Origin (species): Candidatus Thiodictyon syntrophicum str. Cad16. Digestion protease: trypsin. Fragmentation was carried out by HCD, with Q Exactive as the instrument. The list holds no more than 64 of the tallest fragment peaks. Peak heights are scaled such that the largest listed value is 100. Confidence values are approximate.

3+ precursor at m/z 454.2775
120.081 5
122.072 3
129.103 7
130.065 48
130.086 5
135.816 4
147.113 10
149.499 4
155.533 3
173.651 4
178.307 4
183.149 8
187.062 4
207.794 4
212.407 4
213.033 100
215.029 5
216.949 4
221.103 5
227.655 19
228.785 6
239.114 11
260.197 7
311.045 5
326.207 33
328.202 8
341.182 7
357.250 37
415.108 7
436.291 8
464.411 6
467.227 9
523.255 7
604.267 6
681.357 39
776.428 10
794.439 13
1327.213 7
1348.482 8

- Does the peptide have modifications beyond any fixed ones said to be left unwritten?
  No reportable modification.

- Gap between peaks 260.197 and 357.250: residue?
  A difference of 97.053 is observed; it matches proline (P), residue mass 97.053.

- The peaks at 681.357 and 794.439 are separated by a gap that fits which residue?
  A gap of 113.082 fits leucine or isoleucine (L/I), residue mass 113.084.

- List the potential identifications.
  LTHTLDLLPPLK
Certainty: 99%

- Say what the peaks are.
  y(1)+ 147.113
y(2)+ 260.197
y(3)+ 357.250
y(4)++ 227.655
b(6)+ 681.357
b(6)++ 341.182
b(7)+ 794.439
y(1)-H2O+ 129.103
y(1)-NH3+ 130.086
y(4)-H2O+ 436.291
b(7)-H2O+ 776.428
internal-HTLD 467.227

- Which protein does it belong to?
  PA14 domain-containing protein (THSYN_14705, A0A2K8U933), residues 322 to 333.

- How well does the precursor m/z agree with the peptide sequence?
  The calculated m/z comes out at 454.2781, for an error of -1.4 ppm.

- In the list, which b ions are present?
  b6 and b7.